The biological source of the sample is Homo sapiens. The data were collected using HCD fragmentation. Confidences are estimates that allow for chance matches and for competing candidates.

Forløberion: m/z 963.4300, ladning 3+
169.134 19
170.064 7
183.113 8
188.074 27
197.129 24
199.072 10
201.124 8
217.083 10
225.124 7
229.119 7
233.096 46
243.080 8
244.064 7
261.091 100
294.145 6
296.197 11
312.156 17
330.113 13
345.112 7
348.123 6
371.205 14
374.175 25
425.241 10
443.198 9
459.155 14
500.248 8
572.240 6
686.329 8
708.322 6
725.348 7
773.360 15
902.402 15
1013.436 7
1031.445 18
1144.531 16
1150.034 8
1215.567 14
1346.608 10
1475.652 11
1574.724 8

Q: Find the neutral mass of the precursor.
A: The expression (m/z − 1.00728) × 3 evaluates to 2887.268 Da.

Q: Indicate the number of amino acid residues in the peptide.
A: 25 residues long.

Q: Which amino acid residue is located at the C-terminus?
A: Lysine, K.

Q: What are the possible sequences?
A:
1. MELSEPVVENGEVEMALEESWEHSK, probability 90%

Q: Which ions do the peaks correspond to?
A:
371.205 y3
500.248 y4
686.329 y5
773.360 y6
902.402 y7
1031.445 y8
1144.531 y9
1215.567 y10
1346.608 y11
1475.652 y12
1574.724 y13
1150.034 y20²⁺
261.091 b2
374.175 b3
1013.436 y8-H2O
243.080 b2-H2O
443.198 b4-H2O
572.240 b5-H2O
233.096 a2
169.134 int(PV-CO)
183.113 int(LS-H2O)
197.129 int(PV)
199.072 int(SE-H2O)
201.124 int(LS)
217.083 int(SE)
229.119 int(VE)
296.197 int(PVV)
425.241 int(EPVV)

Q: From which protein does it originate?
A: Eukaryotic peptide chain release factor GTP-binding subunit ERF3B (GSPT2, Q8IYD1), residues 130 to 154.

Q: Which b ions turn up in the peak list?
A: b2 and b3.